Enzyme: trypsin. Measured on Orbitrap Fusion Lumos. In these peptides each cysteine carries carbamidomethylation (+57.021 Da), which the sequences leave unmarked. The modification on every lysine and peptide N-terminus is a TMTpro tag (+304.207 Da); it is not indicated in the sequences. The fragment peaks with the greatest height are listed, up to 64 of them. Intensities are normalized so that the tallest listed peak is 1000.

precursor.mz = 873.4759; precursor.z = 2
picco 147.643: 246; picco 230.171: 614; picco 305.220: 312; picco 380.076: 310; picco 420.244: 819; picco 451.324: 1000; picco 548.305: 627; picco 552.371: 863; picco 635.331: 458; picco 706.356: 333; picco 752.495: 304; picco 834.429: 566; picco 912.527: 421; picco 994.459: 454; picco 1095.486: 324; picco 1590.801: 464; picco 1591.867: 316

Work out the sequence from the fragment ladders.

Precursor m/z 873.4759, charge 2+, neutral mass 1744.937 Da.

y ladder (C-terminus first), start = water + proton (19.018):
y1 451.324: +432.306 = K(+304.21)
y2 552.371: +101.047 = T
y4 752.495: +200.124 = a mass that would fit L/I + S, or T + V
y5 912.527: +160.032 = C(+57.02)
What is left from the last y ion to MH+: 833.42 = an unresolved gap

b series from the N-terminal end, starting value H+ (1.007):
b1 420.244: +419.237 = D with the terminal +304.21
b2 548.305: +128.061 = Q
b3 635.331: +87.026 = S
b4 706.356: +71.025 = A
b5 834.429: +128.073 = Q
b6 994.459: +160.030 = C(+57.02)

What the steps support is DQSAQC<200.124>TK; they leave the rest open.

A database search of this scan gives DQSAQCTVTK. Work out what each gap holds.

200.124: TV, 200.116 by calculation
Its calculated mass is 1744.927 Da, and the precursor gives 1744.937.

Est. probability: 99%
Fragment ions:
451.324 → y1
552.371 → y2
752.495 → y4
912.527 → y5
420.244 → b1
548.305 → b2
635.331 → b3
706.356 → b4
834.429 → b5
994.459 → b6
1095.486 → b7